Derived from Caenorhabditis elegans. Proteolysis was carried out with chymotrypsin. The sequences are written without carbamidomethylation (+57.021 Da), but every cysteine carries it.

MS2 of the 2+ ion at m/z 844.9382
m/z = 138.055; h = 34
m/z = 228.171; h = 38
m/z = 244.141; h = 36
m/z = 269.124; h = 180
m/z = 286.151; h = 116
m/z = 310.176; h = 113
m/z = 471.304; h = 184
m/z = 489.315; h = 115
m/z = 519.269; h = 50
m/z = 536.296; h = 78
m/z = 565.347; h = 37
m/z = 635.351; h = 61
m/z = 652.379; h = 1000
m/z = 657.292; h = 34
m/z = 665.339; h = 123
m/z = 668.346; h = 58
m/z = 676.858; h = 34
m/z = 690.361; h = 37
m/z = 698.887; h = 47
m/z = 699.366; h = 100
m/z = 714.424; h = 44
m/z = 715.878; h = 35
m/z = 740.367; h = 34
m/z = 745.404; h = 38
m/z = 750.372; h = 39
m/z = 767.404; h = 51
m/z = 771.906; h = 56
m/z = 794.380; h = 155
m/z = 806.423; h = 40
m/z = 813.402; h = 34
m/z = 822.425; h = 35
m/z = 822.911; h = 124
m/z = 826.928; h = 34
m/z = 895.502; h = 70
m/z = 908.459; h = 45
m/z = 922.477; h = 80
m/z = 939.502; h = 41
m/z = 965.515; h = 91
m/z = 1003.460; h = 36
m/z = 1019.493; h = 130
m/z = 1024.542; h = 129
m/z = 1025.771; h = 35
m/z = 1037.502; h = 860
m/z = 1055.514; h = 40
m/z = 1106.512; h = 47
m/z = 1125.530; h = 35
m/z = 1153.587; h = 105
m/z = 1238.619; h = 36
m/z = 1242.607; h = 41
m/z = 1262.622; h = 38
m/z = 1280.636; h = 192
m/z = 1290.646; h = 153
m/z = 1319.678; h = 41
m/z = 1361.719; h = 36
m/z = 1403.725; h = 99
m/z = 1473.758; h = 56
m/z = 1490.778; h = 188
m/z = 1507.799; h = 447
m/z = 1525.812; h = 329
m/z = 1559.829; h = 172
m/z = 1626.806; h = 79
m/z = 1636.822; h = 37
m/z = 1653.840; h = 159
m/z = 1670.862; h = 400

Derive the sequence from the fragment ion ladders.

The 2+ precursor at m/z 844.9382 corresponds to a neutral mass of 1687.862 Da.

y ladder (C-terminus first), start = water + proton (19.018):
y2 310.176: +291.158 = tentatively K + Y, order unknown
y4 565.347: +255.171 = tentatively R + V, order unknown
y5 652.379: +87.032 = S
y6 767.404: +115.025 = D
y7 895.502: +128.098 = K
y8 1024.542: +129.040 = E
y9 1153.587: +129.045 = E
y10 1290.646: +137.059 = H
y11 1403.725: +113.079 = L/I
y12 1559.829: +156.104 = R
From the last y ion to the whole peptide (MH+): 129.04 = E

b series read N-terminus first; origin at a proton (1.007):
b2 286.151: +285.144 = tentatively E + R, or V + W, order unknown
b4 536.296: +250.145 = tentatively H + L/I, order unknown
b5 665.339: +129.043 = E
b6 794.380: +129.041 = E
b7 922.477: +128.097 = K
b8 1037.502: +115.025 = D
b10 1280.636: +243.134 = tentatively D + K, or R + S, order unknown
b12 1507.799: +227.163 = tentatively K + V, order unknown
Gap between the last b ion and the whole peptide (MH+, less water): 163.06 = Y

From b 1280.636, y 565.347 and the neutral mass: 156.11 = R
From b 1280.636, y 310.176 and the neutral mass: 99.06 = V
From b 1507.799, y 310.176 and the neutral mass: 128.10 = K

The matched peptide reads ERLHEEKDSRVKY and has a calculated mass of 1687.864 Da. Caveat: nothing in these steps tells L from I.

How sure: almost certain
Peak assignments:
mz,ion
310.176,y2 +KY
565.347,y4 +RV
652.379,y5 +S
767.404,y6 +D
895.502,y7 +K
1024.542,y8 +E
1153.587,y9 +E
1290.646,y10 +H
1403.725,y11 +L
1559.829,y12 +R
286.151,b2 +ER
536.296,b4 +LH
665.339,b5 +E
794.380,b6 +E
922.477,b7 +K
1037.502,b8 +D
1280.636,b10 +SR
690.361,b11^2+ +V
1507.799,b12 +K
635.351,y5-17
750.372,y6-17
771.906,y12-17^2+
269.124,b2-17
519.269,b4-17
1019.493,b8-18
1262.622,b10-18
1490.778,b12-17
745.404,b12-18^2+
228.171,internal-VK
244.141,internal-SR
471.304,internal-SRVK